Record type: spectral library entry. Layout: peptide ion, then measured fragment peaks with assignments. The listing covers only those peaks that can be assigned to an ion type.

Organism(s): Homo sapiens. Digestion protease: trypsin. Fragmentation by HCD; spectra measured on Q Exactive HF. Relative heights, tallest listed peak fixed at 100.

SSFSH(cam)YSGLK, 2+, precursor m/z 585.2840
(84.081 37%) [immonium K-NH3] (86.097 100%) [immonium L/I] (110.072 19%) [immonium H] (120.081 42%) [immonium F] (129.102 58%) [y1-H2O]
(130.087 25%) [y1-NH3] (136.076 25%) [immonium Y] (147.077 10%) [a2] (147.113 44%) [y1] (175.072 8%) [b2]
(260.196 5%) [y2] (304.130 5%) [b3-H2O] (381.201 5%) [y6²⁺] (404.251 7%) [y4] (424.717 9%) [y7²⁺]
(498.252 14%) [y8²⁺] (541.769 10%) [y9²⁺] (567.313 13%) [y5] (575.253 5%) [a5] (576.276 9%) [precursor-H2O²⁺]
(603.258 9%) [b5] (761.396 11%) [y6] (766.310 7%) [b6] (848.425 16%) [y7] (892.349 5%) [b8-H2O]
(910.368 13%) [b8] (995.484 10%) [y8] (1023.462 5%) [b9]
Probability: 0.90